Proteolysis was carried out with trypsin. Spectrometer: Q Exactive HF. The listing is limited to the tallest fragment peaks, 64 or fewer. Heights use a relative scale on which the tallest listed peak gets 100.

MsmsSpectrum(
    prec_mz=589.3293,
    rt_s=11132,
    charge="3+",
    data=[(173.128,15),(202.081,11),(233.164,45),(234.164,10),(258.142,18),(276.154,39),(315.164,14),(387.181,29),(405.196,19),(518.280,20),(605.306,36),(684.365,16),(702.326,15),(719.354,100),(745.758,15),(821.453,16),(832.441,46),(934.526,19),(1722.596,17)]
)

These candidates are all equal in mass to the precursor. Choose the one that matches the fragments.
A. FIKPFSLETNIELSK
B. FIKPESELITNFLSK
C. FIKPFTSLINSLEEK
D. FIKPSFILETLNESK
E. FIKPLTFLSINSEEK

The peptide is FIKPFTSLINSLEEK (C).

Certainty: very high
Labelled peaks: internal NS (202.081), a2+ (233.164), y2-H2O+ (258.142), y2+ (276.154), internal INS (315.164), y3+ (405.196), y4+ (518.280), y5+ (605.306), y6-NH3+ (702.326), y6+ (719.354), b7+ (821.453), y7+ (832.441)